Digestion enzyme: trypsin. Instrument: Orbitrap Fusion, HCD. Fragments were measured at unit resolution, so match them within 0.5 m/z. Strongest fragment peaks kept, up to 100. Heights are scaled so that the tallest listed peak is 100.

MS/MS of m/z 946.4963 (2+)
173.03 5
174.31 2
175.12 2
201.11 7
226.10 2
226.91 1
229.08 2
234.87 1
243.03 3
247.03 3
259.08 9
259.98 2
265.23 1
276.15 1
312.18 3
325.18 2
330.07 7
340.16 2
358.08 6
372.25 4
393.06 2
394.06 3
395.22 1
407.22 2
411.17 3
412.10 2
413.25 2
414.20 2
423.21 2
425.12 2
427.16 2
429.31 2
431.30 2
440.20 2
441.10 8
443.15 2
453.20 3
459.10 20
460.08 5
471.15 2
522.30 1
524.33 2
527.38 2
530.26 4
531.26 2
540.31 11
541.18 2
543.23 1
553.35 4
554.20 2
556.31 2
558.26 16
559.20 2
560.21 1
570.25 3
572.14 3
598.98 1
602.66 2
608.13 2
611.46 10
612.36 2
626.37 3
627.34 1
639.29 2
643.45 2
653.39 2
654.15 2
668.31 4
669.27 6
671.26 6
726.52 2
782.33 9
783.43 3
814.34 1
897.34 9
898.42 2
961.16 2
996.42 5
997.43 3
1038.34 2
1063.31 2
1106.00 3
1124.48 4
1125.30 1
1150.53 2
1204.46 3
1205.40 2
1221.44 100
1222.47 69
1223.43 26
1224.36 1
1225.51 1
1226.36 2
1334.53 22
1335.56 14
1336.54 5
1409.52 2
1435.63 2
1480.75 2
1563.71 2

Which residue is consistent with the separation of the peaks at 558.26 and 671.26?
A gap of 113.00 fits leucine or isoleucine (L/I), residue mass 113.08.

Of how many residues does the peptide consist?
The peptide has 16 residues.

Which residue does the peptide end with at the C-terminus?
Arginine, i.e. R.

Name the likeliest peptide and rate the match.
SLEEVLPQVDIVYMTR
Probability: 99%

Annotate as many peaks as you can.
y_4 570.25 | y_5 669.27 | y_6 782.33 | y_7 897.34 | y_8 996.42 | y_9 1124.48 | y_10 1221.44 | y_10²⁺ 611.46 | y_11 1334.53 | b_2 201.11 | b_3 330.07 | b_4 459.10 | b_5 558.26 | b_6 671.26 | y_2-NH3 259.08 | y_10-NH3 1204.46 | b_3-H2O 312.18 | b_4-H2O 441.10 | b_5-H2O 540.31 | a_2 173.03 | a_5 530.26 | b_4+i 460.08 | b_5+i 559.20 | y_6+i 783.43 | y_7+i 898.42 | y_8+i 997.43 | y_9+i 1125.30 | y_10-NH3+i 1205.40 | y_10+i 1222.47 | y_11+i 1335.56

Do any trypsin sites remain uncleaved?
No missed sites.

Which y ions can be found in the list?
y4, y5, y6, y7, y8, y9, y10 and y11.